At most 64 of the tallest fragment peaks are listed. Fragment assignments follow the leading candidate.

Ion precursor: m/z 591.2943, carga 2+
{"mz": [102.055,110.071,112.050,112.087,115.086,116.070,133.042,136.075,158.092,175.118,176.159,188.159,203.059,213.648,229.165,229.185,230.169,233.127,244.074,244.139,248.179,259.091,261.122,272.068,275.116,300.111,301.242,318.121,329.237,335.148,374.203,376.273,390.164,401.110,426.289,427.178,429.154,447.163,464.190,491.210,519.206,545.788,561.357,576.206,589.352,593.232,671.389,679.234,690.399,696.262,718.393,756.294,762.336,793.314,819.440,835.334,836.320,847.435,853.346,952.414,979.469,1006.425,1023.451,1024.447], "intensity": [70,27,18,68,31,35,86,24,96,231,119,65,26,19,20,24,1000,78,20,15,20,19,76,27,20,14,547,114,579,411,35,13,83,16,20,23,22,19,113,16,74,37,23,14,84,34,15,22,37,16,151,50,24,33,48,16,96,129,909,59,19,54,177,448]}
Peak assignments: 175.118 is y1 | 335.148 is y2 | 464.190 is y3 | 593.232 is y4 | 756.294 is y5 | 853.346 is y6 | 427.178 is y6 2+ | 329.237 is b1 | 426.289 is b2 | 589.352 is b3 | 718.393 is b4 | 847.435 is b5 | 158.092 is y1-NH3 | 318.121 is y2-NH3 | 447.163 is y3-NH3 | 576.206 is y4-NH3 | 835.334 is y6-H2O | 836.320 is y6-NH3 | 301.242 is a1 | 561.357 is a3 | 690.399 is a4 | 819.440 is a5 | 233.127 is int. PY-CO | 259.091 is int. EE | 261.122 is int. PY | 390.164 is int. PYE | 519.206 is int. PYEE | 679.234 is int. PYEEC(cam) | 102.055 is immonium E | 112.087 is immonium R-NH3 | 133.042 is immonium C(cam) | 136.075 is immonium Y | 230.169 is cleaved tag
Possible identities:
* (tmt)-VPYEEC(cam)R (almost certain)
Elemental formula: C48[13C]4H81N12[15N]O16S | Monoisotopic mass: 1180.5749 Da | Mass error: -0.8 ppm | Matched intensity: 78% | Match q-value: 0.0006 | From protein: Agenet-like domain-containing protein (NEMVEDRAFT_v1g202420, A7RUN8) | Precursor neutral mass: 1180.574 Da

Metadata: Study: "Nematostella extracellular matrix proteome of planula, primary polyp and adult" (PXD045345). The biological source of the sample is Nematostella vectensis. Sample conditions: material: decellularized mesoglea (extracellular matrix). The peptides result from digestion with trypsin. Run on Q Exactive.